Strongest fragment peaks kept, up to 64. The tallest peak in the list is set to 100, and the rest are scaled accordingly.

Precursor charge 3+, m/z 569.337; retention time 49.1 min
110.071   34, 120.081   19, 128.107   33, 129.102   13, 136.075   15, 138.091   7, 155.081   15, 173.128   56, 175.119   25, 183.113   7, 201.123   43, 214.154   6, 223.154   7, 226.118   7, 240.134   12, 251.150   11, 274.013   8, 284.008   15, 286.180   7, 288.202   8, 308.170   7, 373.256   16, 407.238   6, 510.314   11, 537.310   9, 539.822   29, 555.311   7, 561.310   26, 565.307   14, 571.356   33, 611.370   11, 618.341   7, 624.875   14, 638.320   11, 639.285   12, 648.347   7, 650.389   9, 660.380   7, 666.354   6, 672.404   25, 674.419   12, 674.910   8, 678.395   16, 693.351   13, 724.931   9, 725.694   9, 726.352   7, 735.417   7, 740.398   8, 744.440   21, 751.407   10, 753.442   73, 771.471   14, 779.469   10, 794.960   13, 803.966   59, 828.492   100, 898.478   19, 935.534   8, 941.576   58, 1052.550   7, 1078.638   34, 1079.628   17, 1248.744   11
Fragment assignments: 175.12 [y(1) +R] | 288.20 [y(2) +I] | 571.36 [y(5) +PSV] | 286.18 [y(5)²⁺] | 672.40 [y(6) +T] | 771.47 [y(7) +V] | 828.49 [y(8) +G] | 941.58 [y(9) +L] | 1078.64 [y(10) +H] | 539.82 [y(10)²⁺] | 1248.74 [y(12) +GL] | 624.88 [y(12)²⁺] | 724.93 [y(14)²⁺ +TV] | 753.44 [y(15)²⁺ +G] | 803.97 [y(16)²⁺ +T] | 201.12 [b(2) +VT] | 935.53 [b(10)] | 744.44 [y(15)-H2O²⁺] | 794.96 [y(16)-H2O²⁺] | 183.11 [b(2)-H2O] | 240.13 [b(3)-H2O] | 173.13 [a(2)] | 223.15 [int LH-CO] | 251.15 [int LH] | 308.17 [int GLH] | 407.24 [int VGLH] | 110.07 [immonium H]
Peptide: VTGTVGLHLGVTPSVIR
Certainty: confident, 99%
Mods: none
Chemical formula: C76H132N22O22
Monoisotopic mass: 1704.9887 Da
Bonds covered: 12 of 16
Neutral mass: 1704.989 Da
Order not shown by the fragments: T4-V5, G6-L7, P13-V15

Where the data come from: The origin of the sample is Homo sapiens. Fragmented using HCD.